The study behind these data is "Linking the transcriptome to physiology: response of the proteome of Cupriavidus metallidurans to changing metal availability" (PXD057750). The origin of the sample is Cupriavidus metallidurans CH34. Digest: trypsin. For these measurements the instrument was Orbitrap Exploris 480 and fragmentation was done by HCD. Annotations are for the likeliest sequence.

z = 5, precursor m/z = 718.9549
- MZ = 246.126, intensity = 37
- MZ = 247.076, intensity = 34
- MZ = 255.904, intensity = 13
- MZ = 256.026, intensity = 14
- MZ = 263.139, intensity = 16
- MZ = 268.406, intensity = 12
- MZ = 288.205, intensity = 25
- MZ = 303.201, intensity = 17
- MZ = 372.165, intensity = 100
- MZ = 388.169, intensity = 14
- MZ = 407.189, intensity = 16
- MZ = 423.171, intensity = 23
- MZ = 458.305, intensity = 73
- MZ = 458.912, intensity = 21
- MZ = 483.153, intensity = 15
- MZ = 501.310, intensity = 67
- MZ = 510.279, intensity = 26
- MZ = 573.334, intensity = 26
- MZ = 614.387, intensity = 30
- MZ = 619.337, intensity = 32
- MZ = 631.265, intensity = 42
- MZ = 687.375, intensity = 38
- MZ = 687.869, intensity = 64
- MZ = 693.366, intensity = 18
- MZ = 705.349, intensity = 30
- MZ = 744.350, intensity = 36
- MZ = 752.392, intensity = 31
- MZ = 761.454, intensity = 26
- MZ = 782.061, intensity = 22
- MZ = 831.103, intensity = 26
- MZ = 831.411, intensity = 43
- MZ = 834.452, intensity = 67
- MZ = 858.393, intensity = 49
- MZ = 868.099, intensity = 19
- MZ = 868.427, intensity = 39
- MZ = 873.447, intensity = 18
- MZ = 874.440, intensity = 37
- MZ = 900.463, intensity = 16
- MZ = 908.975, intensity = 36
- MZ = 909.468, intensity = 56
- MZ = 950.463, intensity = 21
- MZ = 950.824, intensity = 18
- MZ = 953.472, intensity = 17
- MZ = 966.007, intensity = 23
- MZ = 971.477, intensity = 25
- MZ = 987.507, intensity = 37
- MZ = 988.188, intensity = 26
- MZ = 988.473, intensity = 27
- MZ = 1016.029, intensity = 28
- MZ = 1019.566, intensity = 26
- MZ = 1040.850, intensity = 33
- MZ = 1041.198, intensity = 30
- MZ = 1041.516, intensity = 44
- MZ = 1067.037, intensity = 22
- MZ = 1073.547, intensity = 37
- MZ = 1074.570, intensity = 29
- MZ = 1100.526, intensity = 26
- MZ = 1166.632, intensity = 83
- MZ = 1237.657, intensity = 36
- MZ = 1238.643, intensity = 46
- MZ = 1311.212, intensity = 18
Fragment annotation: 288.205 (y2), 458.305 (y4), 573.334 (y5), 687.375 (y6), 834.452 (y7), 1019.566 (y8), 510.279 (y8(2+)), 1166.632 (y9), 1237.657 (y10), 619.337 (y10(2+)), 687.869 (y11(2+)), 458.912 (y11(3+)), 752.392 (y12(2+)), 873.447 (y14(2+)), 908.975 (y15(2+)), 1016.029 (y17(2+)), 1073.547 (y18(2+)), 987.507 (y25(3+)), 1040.850 (y26(3+)), 372.165 (b3), 631.265 (b5), 744.350 (b6), 858.393 (b7), 971.477 (b8), 1100.526 (b9), 900.463 (y15-NH3(2+)), 953.472 (b8-H2O), 263.139 (int. YV), 423.171 (int. YVC(+57.02))
Interpretation: AHYVC(+57.02)LNIEC(+57.02)GKDTLAELEHAFK(+57.02)FNDAVLR [0.90]
Calculated monoisotopic mass: 3589.7446 Da | Mass error: -1.8 ppm | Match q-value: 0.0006 | Protein's organism: Cupriavidus metallidurans | Precursor neutral mass: 3589.738 Da | Residues the ladder does not order: A1-Y3, C10-K12, T14-L15, E17-L18, A27-V28, L29-R30